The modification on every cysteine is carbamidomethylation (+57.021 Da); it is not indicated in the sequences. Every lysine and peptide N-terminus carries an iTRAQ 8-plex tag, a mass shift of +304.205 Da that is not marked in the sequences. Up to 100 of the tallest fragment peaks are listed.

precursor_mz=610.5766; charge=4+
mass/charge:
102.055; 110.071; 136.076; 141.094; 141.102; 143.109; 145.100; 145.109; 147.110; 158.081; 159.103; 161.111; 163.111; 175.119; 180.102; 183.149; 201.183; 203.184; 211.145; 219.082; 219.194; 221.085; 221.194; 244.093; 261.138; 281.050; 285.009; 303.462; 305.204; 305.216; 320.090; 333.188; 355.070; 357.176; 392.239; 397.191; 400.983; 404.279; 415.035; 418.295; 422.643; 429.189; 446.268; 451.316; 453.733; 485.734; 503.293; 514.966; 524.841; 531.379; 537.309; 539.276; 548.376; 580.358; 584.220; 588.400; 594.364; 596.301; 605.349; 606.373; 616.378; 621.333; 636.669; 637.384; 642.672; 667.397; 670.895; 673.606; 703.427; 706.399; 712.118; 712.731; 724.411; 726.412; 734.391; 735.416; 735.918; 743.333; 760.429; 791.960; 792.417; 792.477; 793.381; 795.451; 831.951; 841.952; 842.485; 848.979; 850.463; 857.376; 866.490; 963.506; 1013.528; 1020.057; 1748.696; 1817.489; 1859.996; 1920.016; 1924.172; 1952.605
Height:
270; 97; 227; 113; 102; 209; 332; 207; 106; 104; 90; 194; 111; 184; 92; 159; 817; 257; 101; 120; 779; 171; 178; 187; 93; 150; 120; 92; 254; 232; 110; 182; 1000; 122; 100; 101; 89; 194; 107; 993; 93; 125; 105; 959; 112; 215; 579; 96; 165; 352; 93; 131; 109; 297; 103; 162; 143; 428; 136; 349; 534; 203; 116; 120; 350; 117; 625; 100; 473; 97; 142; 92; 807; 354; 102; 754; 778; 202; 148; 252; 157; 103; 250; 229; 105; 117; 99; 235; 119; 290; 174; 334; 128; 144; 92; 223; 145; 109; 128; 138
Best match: SM(+15.99)GM(+15.99)NLEEYKLGISAR
Chance of being right: 99%
Mods: oxidation on M2 and oxidation on M4
Formula: C90[13C]14H175N27[15N]2O33S2
Error: +0.6 ppm
Share of listed intensity explained: 31%
Bonds covered: 14 of 15
Neutral mass: 2438.277 Da
Order not shown by the fragments: S14-A15
Fragment ions:
| m/z | ion |
|---|---|
| 102.06 | E immonium |
| 136.08 | Y immonium |
| 175.12 | y_1 |
| 305.22 | tag ion |
| 333.19 | y_3 |
| 357.18 | int(NLE) |
| 392.24 | b_1 |
| 446.27 | y_4 |
| 503.29 | y_5 |
| 524.84 | y_7²⁺ |
| 539.28 | b_2 |
| 596.30 | b_3 |
| 606.37 | y_8²⁺ |
| 616.38 | y_6 |
| 670.90 | y_9²⁺ |
| 726.41 | y_10-H2O²⁺ |
| 735.42 | y_10²⁺ |
| 735.92 | y_10²⁺ isotope |
| 743.33 | b_4 |
| 791.96 | y_11²⁺ |
| 793.38 | b_5-CH4SO |
| 848.98 | y_12²⁺ |
| 857.38 | b_5 |

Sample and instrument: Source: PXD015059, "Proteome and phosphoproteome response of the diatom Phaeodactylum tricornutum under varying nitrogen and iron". The sample material stems from Phaeodactylum tricornutum. Recorded for this sample: material: cells; fraction: fraction 1. Which instrument? LTQ Orbitrap Velos.